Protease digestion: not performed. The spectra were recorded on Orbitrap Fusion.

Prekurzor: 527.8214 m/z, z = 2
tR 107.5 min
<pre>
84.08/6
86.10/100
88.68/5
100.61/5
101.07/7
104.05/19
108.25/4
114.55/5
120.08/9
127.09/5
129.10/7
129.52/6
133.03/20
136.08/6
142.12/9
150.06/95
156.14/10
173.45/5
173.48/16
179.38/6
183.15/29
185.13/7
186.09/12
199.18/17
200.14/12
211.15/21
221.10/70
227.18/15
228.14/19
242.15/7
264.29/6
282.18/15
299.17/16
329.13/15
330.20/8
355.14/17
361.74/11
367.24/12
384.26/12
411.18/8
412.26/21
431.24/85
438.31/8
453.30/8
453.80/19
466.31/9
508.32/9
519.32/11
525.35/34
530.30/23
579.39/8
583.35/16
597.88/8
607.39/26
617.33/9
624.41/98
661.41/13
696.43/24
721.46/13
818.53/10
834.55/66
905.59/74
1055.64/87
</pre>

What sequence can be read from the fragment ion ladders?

The neutral mass is 1053.628 Da for the 2+ precursor at m/z 527.8214.

y ladder (C-terminus first), start = water + proton (19.018):
y1 150.06: +131.04 = M
y2 221.10: +71.04 = A
y4 431.24: +210.14 = possibly L/I + P
y5 530.30: +99.06 = V
Beyond the last y ion, up to the whole peptide (MH+): 524.34 = a gap of unknown composition

b series read N-terminus first; origin at a proton (1.007):
b2 227.18: +226.17 = a mass that would fit L/I + L/I
b4 412.26: +185.08 = possibly A + N, or G + Q
b5 525.35: +113.09 = L/I
b6 624.41: +99.06 = V
b7 721.46: +97.05 = P
b8 834.55: +113.09 = L/I
b9 905.59: +71.04 = A
MH+ minus water minus the last b ion: 131.03 = M

Partial sequence: {226.17}{185.08}LVPLAM. I and L are not distinguished.

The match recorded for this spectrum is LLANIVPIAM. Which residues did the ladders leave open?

The gap of 226.17 is LL, calculated 226.168.
The gap of 185.08 is AN, calculated 185.080.
Whole peptide: calculated 1053.626 Da, measured 1053.628.

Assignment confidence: 0.99
Explained peaks: 86.10 = immonium L/I | 104.05 = immonium M | 150.06 = y1 | 183.15 = int. PI-CO | 185.13 = int. LA | 186.09 = int. AN | 199.18 = a2 | 200.14 = int. NI-CO | 211.15 = int. PI | 221.10 = y2 | 227.18 = b2 | 228.14 = int. NI | 282.18 = int. PIA | 299.17 = int. LAN | 384.26 = a4 | 412.26 = b4 | 431.24 = y4 | 508.32 = b5-NH3 | 525.35 = b5 | 530.30 = y5 | 607.39 = b6-NH3 | 624.41 = b6 | 721.46 = b7 | 834.55 = b8 | 905.59 = b9